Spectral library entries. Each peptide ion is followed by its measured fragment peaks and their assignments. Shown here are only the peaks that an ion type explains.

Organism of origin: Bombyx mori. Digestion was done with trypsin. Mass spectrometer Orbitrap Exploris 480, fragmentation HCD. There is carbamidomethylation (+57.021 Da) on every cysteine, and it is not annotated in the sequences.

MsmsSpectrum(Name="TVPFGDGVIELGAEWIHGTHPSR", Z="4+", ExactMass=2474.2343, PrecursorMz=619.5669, peaks={173.129: (1.00, "a2"), 175.119: (0.24, "y1"), 201.124: (0.22, "b2"), 242.150: (0.16, "LGA internal"), 342.178: (0.15, "y3-NH3"), 359.206: (0.27, "y3"), 396.201: (0.22, "y7 2+"), 417.179: (0.21, "PFGD internal"), 545.273: (0.23, "y20 4+"), 573.265: (0.40, "PFGDGV internal"), 645.827: (0.15, "y11 2+"), 654.334: (0.36, "y6"), 674.335: (0.62, "y12 2+"), 730.877: (0.27, "y13 2+"), 791.391: (0.46, "y7"), 795.402: (0.16, "y14 2+"), 843.438: (0.31, "y15-NH3 2+"), 851.937: (0.14, "y15 2+"), 904.469: (0.15, "y8")})
Posterior probability: 99%

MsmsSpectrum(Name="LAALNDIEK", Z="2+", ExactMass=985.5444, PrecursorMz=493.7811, peaks={129.102: (0.58, "y1-H2O"), 130.086: (0.15, "y1-NH3"), 147.113: (0.26, "y1"), 157.134: (1.00, "a2"), 185.129: (0.82, "b2"), 230.078: (0.10, "ND internal"), 256.167: (0.13, "b3"), 258.146: (0.10, "y2-H2O"), 276.156: (0.17, "y2"), 343.162: (0.20, "LND internal"), 389.242: (0.14, "y3"), 414.199: (0.27, "ALND internal"), 504.270: (0.22, "y4"), 618.311: (0.29, "y5"), 731.395: (0.24, "y6"), 802.432: (0.64, "y7"), 873.470: (0.46, "y8")})
Posterior probability: 99%

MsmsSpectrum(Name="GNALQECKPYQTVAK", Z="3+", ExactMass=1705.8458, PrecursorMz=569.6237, peaks={155.045: (0.34, "b2-NH3"), 157.134: (0.22, "AL-CO internal"), 172.072: (1.00, "b2"), 185.129: (0.09, "AL internal"), 218.150: (0.41, "y2"), 226.083: (0.16, "b3-NH3"), 226.156: (0.14, "KP internal"), 242.151: (0.14, "LQ internal"), 243.109: (0.49, "b3"), 258.109: (0.10, "QE internal"), 289.133: (0.20, "CK internal"), 317.219: (0.09, "y3"), 389.181: (0.12, "PYQ internal"), 418.267: (0.12, "y4"), 547.787: (0.12, "y9 2+"), 603.304: (0.14, "y10-H2O 2+"), 667.337: (0.23, "y11-H2O 2+"), 667.828: (0.40, "y11-NH3 2+"), 676.338: (0.20, "y11 2+"), 732.884: (0.18, "y12 2+"), 768.399: (0.14, "y13 2+"), 806.445: (0.90, "y7"), 1094.568: (0.15, "y9"), 1223.622: (0.11, "y10")})
Posterior probability: 99%

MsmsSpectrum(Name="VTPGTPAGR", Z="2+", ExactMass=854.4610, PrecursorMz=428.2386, peaks={112.087: (0.60, "Imm-R-NH3"), 173.129: (0.38, "a2"), 175.119: (0.47, "y1"), 232.141: (0.66, "y2"), 319.175: (0.32, "y7-H2O 2+"), 328.176: (1.00, "y7 2+"), 400.233: (0.50, "y4"), 558.301: (0.47, "y6"), 655.354: (0.88, "y7")})
Posterior probability: 99%

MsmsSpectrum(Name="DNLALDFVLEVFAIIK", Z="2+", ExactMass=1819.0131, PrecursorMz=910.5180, peaks={185.129: (0.07, "LA internal"), 202.083: (0.09, "a2"), 212.067: (0.07, "b2-H2O"), 213.051: (0.05, "b2-NH3"), 228.135: (0.06, "NL internal"), 230.078: (1.00, "b2"), 260.198: (0.11, "y2"), 315.168: (0.12, "a3"), 343.162: (0.68, "b3"), 362.170: (0.05, "DFV internal"), 397.171: (0.09, "b4-NH3"), 414.199: (0.33, "b4"), 444.318: (0.12, "y4"), 475.253: (0.06, "LDFV internal"), 527.284: (0.06, "b5"), 591.389: (0.15, "y5"), 642.313: (0.06, "b6"), 690.456: (0.09, "y6"), 819.500: (0.13, "y7"), 932.588: (0.24, "y8"), 1031.657: (0.16, "y9"), 1178.733: (0.15, "y10"), 1293.750: (0.24, "y11"), 1406.845: (0.18, "y12")})
Posterior probability: 99%